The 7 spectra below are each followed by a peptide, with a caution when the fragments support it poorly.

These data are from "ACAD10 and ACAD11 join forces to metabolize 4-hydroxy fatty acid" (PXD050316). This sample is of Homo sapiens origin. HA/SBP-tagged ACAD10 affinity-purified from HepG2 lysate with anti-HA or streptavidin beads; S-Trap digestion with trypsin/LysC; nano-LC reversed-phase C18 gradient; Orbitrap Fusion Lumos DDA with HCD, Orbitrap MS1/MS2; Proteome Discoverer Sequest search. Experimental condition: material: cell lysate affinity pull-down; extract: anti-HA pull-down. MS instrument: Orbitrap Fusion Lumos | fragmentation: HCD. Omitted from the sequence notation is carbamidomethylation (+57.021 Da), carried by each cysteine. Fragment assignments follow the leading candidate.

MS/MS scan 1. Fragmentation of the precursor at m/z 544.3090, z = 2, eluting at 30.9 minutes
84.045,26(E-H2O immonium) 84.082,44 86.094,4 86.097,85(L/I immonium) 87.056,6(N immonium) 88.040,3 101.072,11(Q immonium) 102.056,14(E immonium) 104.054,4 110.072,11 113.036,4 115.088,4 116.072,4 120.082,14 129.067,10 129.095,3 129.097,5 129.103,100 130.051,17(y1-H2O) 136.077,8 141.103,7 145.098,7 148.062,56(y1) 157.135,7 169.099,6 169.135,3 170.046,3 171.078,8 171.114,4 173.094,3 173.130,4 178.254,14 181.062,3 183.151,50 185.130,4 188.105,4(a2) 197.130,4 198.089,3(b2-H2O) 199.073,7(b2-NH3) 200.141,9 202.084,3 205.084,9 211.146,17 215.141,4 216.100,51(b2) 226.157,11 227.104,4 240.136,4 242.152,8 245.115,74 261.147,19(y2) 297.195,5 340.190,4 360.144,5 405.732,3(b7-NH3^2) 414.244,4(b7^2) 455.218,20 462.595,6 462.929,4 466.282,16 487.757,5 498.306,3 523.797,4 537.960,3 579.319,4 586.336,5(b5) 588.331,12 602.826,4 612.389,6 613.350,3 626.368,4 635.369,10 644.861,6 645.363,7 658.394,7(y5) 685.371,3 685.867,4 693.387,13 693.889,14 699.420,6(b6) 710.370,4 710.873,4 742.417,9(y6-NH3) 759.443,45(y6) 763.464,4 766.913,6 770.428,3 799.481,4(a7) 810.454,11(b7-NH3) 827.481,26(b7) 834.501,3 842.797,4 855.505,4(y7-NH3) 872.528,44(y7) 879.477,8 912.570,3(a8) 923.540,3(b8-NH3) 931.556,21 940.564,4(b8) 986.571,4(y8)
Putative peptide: TNITRLQLE
Chance of being right: 99%

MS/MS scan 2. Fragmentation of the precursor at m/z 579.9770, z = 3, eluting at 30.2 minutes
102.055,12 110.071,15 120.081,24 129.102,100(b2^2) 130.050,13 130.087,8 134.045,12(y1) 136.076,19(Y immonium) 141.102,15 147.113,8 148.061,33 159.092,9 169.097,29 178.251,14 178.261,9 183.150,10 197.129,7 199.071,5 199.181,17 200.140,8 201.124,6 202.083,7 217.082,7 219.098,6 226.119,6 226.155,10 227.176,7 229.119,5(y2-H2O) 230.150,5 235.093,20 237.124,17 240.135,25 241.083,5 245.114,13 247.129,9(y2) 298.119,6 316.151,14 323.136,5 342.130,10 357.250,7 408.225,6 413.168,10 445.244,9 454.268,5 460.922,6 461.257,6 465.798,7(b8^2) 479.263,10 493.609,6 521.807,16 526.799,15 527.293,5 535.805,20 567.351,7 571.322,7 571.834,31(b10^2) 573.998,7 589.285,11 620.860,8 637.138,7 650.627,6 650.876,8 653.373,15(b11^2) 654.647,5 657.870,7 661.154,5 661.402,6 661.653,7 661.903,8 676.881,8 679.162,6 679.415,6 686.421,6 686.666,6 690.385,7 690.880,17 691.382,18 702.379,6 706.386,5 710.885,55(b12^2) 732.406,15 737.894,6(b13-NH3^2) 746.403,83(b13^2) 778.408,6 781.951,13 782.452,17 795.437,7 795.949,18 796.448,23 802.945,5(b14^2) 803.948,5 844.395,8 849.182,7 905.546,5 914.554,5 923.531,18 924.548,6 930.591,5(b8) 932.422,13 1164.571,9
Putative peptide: KKAYVRLAPDYDALD
Chance of being right: 99%

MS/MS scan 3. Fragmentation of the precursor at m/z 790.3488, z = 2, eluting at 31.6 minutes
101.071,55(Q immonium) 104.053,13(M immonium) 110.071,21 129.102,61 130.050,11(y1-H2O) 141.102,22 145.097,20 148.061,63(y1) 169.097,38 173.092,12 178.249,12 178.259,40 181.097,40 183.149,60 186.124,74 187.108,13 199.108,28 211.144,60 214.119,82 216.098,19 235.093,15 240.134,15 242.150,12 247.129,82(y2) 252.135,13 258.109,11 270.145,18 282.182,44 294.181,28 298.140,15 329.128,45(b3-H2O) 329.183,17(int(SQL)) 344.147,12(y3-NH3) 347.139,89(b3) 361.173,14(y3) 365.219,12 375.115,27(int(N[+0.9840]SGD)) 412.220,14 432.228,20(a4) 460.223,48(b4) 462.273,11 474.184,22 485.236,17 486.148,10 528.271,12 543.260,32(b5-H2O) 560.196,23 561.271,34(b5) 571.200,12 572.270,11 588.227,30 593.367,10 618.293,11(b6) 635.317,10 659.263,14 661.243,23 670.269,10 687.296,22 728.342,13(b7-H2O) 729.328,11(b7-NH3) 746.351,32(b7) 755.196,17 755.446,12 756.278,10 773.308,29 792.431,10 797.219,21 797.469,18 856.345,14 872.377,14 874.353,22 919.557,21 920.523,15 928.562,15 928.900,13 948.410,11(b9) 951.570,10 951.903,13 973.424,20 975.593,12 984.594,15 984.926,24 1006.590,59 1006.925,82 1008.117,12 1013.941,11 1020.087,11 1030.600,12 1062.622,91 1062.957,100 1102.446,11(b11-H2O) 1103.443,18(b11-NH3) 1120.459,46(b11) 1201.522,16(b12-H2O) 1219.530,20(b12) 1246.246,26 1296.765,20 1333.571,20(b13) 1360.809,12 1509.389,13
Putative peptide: MSQLTGQN[+0.9840]SGDVNVE
Chance of being right: 95%

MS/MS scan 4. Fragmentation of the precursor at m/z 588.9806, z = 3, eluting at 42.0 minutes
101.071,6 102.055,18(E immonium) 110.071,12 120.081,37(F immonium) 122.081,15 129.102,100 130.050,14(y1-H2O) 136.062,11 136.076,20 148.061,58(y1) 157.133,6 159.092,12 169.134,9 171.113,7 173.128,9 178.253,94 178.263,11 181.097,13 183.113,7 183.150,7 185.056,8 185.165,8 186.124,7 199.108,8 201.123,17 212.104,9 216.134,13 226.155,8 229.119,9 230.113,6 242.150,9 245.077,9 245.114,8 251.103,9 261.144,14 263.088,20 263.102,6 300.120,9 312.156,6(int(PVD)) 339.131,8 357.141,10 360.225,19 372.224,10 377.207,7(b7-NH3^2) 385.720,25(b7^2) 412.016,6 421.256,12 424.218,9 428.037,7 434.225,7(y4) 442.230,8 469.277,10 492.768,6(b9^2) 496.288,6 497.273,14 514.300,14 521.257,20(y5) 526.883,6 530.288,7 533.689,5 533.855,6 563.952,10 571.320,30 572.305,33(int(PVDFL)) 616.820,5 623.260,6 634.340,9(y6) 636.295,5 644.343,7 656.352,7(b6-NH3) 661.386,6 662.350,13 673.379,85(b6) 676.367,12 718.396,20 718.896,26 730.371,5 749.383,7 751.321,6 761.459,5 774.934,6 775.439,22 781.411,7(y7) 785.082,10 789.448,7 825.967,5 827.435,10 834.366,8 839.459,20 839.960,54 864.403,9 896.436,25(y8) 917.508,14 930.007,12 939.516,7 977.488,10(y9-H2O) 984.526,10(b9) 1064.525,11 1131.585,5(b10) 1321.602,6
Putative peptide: FLRAANPVDFLSKASE
Chance of being right: 99%

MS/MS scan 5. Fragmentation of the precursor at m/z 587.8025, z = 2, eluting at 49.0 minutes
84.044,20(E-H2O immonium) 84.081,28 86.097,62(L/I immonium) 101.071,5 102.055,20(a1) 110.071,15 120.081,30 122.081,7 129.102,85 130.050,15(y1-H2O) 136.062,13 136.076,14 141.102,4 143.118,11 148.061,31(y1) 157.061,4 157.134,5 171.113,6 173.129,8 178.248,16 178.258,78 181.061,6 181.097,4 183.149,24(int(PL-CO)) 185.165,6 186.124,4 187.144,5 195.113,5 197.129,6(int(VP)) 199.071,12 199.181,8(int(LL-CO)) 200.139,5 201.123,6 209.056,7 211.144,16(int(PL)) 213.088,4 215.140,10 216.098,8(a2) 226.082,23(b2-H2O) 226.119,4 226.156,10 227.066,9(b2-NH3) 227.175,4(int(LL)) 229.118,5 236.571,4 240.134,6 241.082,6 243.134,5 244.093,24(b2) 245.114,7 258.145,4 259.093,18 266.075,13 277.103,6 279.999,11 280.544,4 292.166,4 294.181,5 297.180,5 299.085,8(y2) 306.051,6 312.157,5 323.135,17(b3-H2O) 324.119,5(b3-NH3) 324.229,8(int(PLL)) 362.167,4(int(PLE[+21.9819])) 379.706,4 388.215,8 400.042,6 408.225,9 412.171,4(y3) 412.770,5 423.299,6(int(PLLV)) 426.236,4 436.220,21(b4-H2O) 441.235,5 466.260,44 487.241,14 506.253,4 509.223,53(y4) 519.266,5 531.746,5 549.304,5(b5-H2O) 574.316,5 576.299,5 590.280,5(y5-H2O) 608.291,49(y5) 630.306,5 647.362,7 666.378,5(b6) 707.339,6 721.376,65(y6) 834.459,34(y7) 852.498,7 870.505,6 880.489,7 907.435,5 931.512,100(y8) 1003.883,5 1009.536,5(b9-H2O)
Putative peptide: ENPLLVPLEE, carrying a sodium ion in place of a proton (+21.982 Da) at an undetermined site
Chance of being right: 90%

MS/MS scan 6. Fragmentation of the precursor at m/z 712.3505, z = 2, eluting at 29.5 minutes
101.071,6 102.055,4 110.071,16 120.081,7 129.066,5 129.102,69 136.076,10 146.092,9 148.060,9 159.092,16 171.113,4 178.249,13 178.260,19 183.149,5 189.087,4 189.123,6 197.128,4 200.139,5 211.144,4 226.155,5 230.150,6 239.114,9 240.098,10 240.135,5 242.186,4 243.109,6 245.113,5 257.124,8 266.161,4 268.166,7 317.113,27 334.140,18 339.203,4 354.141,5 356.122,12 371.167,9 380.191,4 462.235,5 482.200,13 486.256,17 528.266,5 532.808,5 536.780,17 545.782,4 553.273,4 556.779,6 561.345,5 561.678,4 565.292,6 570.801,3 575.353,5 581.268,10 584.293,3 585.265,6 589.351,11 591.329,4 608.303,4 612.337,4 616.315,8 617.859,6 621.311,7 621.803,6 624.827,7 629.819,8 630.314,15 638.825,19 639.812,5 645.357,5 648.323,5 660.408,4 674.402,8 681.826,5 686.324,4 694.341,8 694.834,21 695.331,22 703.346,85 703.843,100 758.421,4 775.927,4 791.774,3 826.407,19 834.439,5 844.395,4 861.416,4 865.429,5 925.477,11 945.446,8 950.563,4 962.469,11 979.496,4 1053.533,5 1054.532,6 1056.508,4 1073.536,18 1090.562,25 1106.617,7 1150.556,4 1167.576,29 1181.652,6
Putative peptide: unassigned

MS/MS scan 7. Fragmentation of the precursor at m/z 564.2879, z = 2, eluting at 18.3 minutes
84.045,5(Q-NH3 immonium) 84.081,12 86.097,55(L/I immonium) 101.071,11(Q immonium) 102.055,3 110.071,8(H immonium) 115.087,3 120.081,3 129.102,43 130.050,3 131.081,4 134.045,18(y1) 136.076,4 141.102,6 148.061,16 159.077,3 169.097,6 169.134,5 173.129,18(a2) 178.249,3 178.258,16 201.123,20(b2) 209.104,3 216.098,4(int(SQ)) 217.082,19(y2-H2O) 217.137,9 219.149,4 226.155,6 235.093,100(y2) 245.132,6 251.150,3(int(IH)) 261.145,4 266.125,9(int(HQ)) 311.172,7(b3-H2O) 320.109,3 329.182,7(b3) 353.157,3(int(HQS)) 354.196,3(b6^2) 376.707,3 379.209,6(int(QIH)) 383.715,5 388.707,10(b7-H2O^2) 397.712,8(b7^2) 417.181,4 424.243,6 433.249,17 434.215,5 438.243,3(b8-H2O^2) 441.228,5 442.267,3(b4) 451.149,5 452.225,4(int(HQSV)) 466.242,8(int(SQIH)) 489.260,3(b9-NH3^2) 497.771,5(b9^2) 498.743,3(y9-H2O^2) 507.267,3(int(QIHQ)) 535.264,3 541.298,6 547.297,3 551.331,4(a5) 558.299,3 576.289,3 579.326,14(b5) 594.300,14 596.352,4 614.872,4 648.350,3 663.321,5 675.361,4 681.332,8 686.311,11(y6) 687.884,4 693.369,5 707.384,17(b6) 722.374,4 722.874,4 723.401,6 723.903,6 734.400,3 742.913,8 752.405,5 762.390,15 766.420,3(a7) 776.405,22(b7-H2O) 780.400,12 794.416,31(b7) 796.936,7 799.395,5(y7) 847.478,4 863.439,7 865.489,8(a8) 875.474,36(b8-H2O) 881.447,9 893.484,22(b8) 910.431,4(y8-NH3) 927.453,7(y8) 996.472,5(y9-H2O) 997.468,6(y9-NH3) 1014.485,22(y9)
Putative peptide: ISQIHQSVTD
Chance of being right: 99%